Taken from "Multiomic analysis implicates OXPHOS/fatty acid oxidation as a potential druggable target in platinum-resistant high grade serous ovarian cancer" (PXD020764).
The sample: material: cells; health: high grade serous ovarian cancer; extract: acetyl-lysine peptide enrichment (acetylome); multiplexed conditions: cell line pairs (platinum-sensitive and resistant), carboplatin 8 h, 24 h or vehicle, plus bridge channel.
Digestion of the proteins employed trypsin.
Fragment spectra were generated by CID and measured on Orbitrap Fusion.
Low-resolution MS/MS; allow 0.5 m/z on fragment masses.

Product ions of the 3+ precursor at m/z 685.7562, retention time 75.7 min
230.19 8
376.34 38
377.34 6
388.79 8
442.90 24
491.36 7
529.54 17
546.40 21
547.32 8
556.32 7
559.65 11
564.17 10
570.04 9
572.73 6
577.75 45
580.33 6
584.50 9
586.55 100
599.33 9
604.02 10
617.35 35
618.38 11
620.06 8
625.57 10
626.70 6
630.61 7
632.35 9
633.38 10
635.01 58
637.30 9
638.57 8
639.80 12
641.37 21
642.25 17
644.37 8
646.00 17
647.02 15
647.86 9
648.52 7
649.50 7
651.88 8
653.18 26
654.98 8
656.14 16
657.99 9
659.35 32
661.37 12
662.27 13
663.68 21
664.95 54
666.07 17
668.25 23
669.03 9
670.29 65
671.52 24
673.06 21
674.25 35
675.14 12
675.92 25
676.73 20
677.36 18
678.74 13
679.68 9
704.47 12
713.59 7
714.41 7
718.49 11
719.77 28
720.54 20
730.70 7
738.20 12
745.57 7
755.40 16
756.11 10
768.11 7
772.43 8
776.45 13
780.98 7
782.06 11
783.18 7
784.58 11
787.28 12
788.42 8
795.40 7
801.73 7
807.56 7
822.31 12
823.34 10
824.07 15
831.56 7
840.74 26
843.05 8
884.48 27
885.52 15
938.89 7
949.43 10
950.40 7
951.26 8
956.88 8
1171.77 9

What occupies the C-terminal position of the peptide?
Lysine, i.e. K.

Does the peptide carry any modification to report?
The answer is yes: a TMT 6/10/11-plex tag on the N-terminus, acetylation on K13 and a TMT 6/10/11-plex tag on K14.

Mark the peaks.
y1 +K[TMT6plex] 376.34, y2 +K[Acetyl] 546.40, y3 +A 617.35, y6 +PVA 884.48, y10^2 663.68, b3 +[TMT6plex]-RNV 599.33, b7^2 529.54, b8 +N 1171.77, b8^2 586.55, b9^2 +P 635.01, b12^2 +VAA 755.40, b13^2 +K[Acetyl] 840.74, y4-H2O 670.29, b13-H2O^2 831.56, y6^2 or y10^3 442.90, y1 M+1 377.34, y2 M+1 547.32, y3 M+1 618.38, y6 M+1 885.52

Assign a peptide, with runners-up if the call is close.
[TMT6plex]-RNVMILTNPVAAK[Acetyl]K[TMT6plex] (near certain, 99%)

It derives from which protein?
Testin (TES, Q9UGI8), residues 89 to 102.

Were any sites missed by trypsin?
1 in total, after R1.

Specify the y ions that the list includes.
y1, y2, y3, y6 and y10.